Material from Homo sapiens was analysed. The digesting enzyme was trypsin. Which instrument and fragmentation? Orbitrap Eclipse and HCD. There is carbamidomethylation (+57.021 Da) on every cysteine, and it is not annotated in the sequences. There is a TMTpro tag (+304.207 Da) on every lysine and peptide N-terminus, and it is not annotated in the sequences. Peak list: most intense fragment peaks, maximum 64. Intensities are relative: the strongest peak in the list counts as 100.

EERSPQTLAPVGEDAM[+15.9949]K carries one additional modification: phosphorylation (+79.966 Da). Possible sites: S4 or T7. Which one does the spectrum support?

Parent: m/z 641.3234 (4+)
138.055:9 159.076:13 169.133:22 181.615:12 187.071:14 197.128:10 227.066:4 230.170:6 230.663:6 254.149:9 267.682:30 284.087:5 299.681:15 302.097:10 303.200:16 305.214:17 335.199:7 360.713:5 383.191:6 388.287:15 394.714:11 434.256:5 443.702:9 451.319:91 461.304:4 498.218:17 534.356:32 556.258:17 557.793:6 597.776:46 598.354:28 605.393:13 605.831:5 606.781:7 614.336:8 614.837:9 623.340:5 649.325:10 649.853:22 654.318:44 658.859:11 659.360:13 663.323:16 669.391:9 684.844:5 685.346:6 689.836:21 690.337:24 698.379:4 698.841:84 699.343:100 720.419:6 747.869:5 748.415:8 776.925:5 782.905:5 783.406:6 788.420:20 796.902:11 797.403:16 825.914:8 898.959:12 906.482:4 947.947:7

The site is S4, and the peptide is written EERS[+79.9663]PQTLAPVGEDAM[+15.9949]K. There is a fit between b(4)^2 at 443.702 and b(6)^2 at 556.258 and S4, and none between b(4)^2 at 443.702 and b(6)^2 at 556.258 and T7.

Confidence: 0.99
Fragment assignments: internal GE-CO 159.076, internal PV-CO 169.133, internal GE 187.071, internal PV 197.128, internal PVG 254.149, y(2)-CH4SO^2 267.682, internal GED-H2O 284.087, y(2)^2 299.681, internal GED 302.097, y(3)-CH4SO^2 303.200, cleaved tag 305.214, y(3)^2 335.199, internal PVGE 383.191, b(4)-H3PO4^2 394.714, b(1) 434.256, b(4)^2 443.702, y(1) 451.319, internal PVGED 498.218, y(2)-CH4SO 534.356, b(6)^2 556.258, b(7)-H3PO4^2 557.793, b(7)-H2O^2 597.776, y(2) 598.354, y(3)-CH4SO 605.393, b(7)^2 606.781, b(8)-H3PO4^2 614.336, b(8)-H3PO4^2 iso1 614.837, b(9)-H3PO4^2 649.853, b(8)-H2O^2 654.318, b(8)^2 663.323, y(3) 669.391, b(9)-H2O^2 689.836, b(9)-H2O^2 iso1 690.337, b(10)-H3PO4^2 698.379, b(9)^2 698.841, b(9)^2 iso1 699.343, y(4)-CH4SO 720.419, b(4)-H3PO4 788.420, b(11)^2 796.902, b(11)^2 iso1 797.403, y(6)-CH4SO 906.482